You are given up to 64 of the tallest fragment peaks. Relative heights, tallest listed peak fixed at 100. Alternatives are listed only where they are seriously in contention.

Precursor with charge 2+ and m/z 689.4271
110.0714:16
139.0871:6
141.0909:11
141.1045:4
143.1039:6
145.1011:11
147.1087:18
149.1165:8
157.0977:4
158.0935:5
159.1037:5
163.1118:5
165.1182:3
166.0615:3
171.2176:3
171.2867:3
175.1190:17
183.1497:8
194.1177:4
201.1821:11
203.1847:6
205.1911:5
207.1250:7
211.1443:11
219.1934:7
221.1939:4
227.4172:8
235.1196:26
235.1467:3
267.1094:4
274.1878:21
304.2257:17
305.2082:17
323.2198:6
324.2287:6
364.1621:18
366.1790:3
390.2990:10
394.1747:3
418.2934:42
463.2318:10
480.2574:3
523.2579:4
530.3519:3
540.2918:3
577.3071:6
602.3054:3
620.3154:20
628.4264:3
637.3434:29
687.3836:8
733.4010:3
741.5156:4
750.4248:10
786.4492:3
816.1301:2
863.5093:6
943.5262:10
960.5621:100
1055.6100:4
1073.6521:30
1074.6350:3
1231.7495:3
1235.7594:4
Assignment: (+304.21)-LPLLPHEVR
Estimated confidence: high
Error: -3.6 ppm
Cleavages seen: 7 of 8
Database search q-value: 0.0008
Order taken from the database: H6-E7
Annotation: y8 = 960.56 | b1 = 418.29 | y5 = 637.34 | internal PH = 235.12 | y2 = 274.19 | y5-NH3 = 620.32 | internal PHE = 364.16 | y1 = 175.12 | immonium H = 110.07 | internal PL = 211.14 | y6 = 750.42 | internal PHEV = 463.23 | y8-NH3 = 943.53 | a1 = 390.30 | internal PL-CO = 183.15 | internal PLLPHE = 687.38 | internal PH-CO = 207.13 | y7 = 863.51 | internal PLL = 324.23 | y1-NH3 = 158.09 | y4-NH3 = 523.26 | internal HE = 267.11 | b4 = 741.52 | b3 = 628.43 | internal HEV = 366.18 | y6-NH3 = 733.40 | y4 = 540.29

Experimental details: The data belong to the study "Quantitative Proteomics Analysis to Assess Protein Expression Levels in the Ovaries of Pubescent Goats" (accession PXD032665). The sample was obtained from Capra hircus. Experimental condition: strain: Anhui white goat; material: ovary; itraq mix: prepubertal and pubertal ovaries. Digested with trypsin. Mass spectrometer: Q Exactive HF.